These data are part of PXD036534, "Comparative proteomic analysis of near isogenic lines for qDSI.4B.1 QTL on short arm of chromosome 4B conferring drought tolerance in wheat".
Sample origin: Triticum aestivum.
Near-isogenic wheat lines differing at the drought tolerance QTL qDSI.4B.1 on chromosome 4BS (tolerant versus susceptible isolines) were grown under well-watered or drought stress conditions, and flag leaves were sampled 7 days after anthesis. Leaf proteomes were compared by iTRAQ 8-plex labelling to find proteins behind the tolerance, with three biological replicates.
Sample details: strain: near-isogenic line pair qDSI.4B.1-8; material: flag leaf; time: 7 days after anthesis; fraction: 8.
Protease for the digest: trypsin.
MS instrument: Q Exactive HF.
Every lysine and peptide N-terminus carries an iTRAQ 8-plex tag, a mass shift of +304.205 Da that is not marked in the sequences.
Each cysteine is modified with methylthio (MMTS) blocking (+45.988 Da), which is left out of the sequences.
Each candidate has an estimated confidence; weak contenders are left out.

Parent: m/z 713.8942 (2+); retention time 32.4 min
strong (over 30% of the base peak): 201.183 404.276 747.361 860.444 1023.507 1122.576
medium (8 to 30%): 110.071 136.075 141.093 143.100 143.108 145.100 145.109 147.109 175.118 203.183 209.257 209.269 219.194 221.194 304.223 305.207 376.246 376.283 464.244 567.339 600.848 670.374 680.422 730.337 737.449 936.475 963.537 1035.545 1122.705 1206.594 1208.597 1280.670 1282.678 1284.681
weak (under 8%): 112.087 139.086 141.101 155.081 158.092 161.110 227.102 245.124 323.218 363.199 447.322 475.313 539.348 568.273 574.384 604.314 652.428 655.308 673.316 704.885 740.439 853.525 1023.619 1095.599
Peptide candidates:
- VYLGPETTRS | 0.99
Mods: only the fixed ones
Elemental formula: C56[13C]7H103N16[15N]O20
Theoretical neutral mass: 1425.7770 Da
Error: -2.2 ppm
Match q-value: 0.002
Observed mass: 1425.774 Da
Peak assignments: 112.087 (R-NH3 immonium), 136.075 (Y immonium), 245.124 (y(2)-NH3), 363.199 (y(3)), 376.283 (a(1)), 404.276 (b(1)), 464.244 (y(4)), 539.348 (a(2)), 567.339 (b(2)), 652.428 (a(3)), 673.316 (y(6)-NH3), 680.422 (b(3)), 704.885 (precursor-H2O++), 730.337 (y(7)-NH3), 737.449 (b(4)), 747.361 (y(7)), 860.444 (y(8)), 963.537 (b(6)), 1023.507 (y(9))